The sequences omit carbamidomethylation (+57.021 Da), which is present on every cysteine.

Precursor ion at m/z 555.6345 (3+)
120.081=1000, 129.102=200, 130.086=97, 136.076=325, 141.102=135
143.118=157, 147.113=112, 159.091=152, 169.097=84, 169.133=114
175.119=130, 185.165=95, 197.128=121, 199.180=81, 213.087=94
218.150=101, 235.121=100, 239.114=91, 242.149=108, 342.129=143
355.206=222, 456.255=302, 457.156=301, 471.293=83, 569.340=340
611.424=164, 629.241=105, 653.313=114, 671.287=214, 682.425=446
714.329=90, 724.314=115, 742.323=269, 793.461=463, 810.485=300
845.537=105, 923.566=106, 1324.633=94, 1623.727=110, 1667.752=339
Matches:
#1 APDEDTLIQLLTHAK (very high)
PTMs: none; Calculated mass: 1663.8781 Da; Mass error: +2.1 ppm; Explained intensity: 57%; Backbone bonds with an ion: 10 of 14; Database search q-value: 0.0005; Source protein: Peptidyl-tRNA hydrolase 2, mitochondrial (Ptrh2, Q8R2Y8); Protein positions: 122-136; Residues the ladder does not order: A1-P2, D3-T6
Peak identities:
- y1, 147.113
- y2, 218.150
- y3, 355.206
- y4, 456.255
- y5, 569.340
- y6, 682.425
- y7, 810.485
- y8, 923.566
- b2, 169.097
- b6, 629.241
- b7, 742.323
- y1-H2O, 129.102
- y1-NH3, 130.086
- y7-NH3, 793.461
- b7-H2O, 724.314
- a2, 141.102
- a7, 714.329
- PD internal, 213.087
- TH internal, 239.114
- IQ internal, 242.149
- PDE internal, 342.129
- PDED internal, 457.156
- PDEDTL internal, 671.287

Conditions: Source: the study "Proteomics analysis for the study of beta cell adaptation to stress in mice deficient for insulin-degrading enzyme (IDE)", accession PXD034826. Sample species: Mus musculus. The sample: strain: NOD; material: pancreatic islets. The proteins were cleaved with trypsin. Spectrometer: timsTOF. Fragment peaks have been charge-reduced to 1+ wherever their charge could be determined.